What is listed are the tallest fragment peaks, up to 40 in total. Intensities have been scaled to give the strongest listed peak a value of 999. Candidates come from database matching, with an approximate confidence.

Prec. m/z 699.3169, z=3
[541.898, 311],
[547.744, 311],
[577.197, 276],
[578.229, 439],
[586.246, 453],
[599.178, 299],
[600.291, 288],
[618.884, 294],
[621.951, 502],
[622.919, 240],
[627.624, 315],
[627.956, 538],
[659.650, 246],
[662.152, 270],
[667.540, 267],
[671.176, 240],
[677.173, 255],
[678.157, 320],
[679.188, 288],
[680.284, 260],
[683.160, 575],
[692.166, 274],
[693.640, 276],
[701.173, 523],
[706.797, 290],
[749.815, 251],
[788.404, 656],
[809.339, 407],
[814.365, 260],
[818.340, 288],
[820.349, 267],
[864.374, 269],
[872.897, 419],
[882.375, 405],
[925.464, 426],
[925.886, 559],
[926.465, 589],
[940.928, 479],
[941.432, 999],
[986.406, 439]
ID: SQHSSSFSHWHQEGLDVK
P(correct): 60%
Neutral mass: 2094.929 Da
Peak labels:
[541.898, 311] <unassigned>,
[547.744, 311] <unassigned>,
[577.197, 276] <unassigned>,
[578.229, 439] <unassigned>,
[586.246, 453] <b10++>,
[599.178, 299] <unassigned>,
[600.291, 288] <unassigned>,
[618.884, 294] <unassigned>,
[621.951, 502] <unassigned>,
[622.919, 240] <unassigned>,
[627.624, 315] <y16+++>,
[627.956, 538] <y16+++ isotope>,
[659.650, 246] <unassigned>,
[662.152, 270] <unassigned>,
[667.540, 267] <unassigned>,
[671.176, 240] <unassigned>,
[677.173, 255] <unassigned>,
[678.157, 320] <unassigned>,
[679.188, 288] <unassigned>,
[680.284, 260] <unassigned>,
[683.160, 575] <unassigned>,
[692.166, 274] <unassigned>,
[693.640, 276] <precursor-NH3+++>,
[701.173, 523] <unassigned>,
[706.797, 290] <unassigned>,
[749.815, 251] <unassigned>,
[788.404, 656] <y7>,
[809.339, 407] <unassigned>,
[814.365, 260] <unassigned>,
[818.340, 288] <unassigned>,
[820.349, 267] <unassigned>,
[864.374, 269] <unassigned>,
[872.897, 419] <unassigned>,
[882.375, 405] <unassigned>,
[925.464, 426] <y8>,
[925.886, 559] <b16++>,
[926.465, 589] <unassigned>,
[940.928, 479] <y16++>,
[941.432, 999] <y16++ isotope>,
[986.406, 439] <unassigned>

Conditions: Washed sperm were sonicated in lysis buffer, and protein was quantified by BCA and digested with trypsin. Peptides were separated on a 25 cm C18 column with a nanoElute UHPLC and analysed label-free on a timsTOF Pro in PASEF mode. Conditions of this sample: organism: Macaca fascicularis; material: sperm. Cleaved with trypsin. Data were collected on timsTOF Pro.